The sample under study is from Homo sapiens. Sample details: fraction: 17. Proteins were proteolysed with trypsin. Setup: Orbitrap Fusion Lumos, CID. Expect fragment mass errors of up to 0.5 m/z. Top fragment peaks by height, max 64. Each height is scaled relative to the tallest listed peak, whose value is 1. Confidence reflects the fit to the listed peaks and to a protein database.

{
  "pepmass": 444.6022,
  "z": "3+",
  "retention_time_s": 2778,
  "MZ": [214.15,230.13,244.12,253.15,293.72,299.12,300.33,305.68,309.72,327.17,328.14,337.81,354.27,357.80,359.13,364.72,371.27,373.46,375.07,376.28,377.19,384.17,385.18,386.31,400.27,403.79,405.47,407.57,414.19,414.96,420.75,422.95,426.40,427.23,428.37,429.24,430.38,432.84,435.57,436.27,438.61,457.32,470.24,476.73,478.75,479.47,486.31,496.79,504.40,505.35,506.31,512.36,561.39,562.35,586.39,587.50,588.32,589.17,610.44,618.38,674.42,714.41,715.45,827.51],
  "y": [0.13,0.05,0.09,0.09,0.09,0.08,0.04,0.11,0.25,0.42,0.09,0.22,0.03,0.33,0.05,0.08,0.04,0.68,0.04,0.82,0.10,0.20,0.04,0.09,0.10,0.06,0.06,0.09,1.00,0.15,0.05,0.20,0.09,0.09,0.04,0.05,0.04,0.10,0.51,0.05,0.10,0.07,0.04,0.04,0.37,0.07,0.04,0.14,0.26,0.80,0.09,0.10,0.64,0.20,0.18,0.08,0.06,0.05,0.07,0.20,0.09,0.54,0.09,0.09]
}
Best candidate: [TMT6plex]-QVEQLEK[TMT6plex]
Confidence in the match: 0.99
Other possibilities: none in contention
Mods: a TMT 6/10/11-plex tag on the N-terminus and a TMT 6/10/11-plex tag on K7; Chemical formula: C53[13C]8H104N12[15N]2O18; Calculated monoisotopic mass: 1330.7862 Da; Precursor mass error: -1.1 ppm; Cleavages seen: 5 of 6; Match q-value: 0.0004; Protein match: Eukaryotic translation initiation factor 3 subunit A (EIF3A, Q14152); Protein positions: 673-679; Observed mass: 1330.785 Da; Residues the ladder does not order: Q1-V2
Marked peaks:
ion	m/z
y2 2+	253.15
y3 2+	309.72
b4 2+	357.80
y4 2+	373.46
y1	376.28
y1 iso1	377.19
b5 2+	414.19
b2	457.32
b6 2+	478.75
y2	505.35
y2 iso1	506.31
b3	586.39
b3 iso1	587.50
y3	618.38
b4	714.41
b4 iso1	715.45
b5	827.51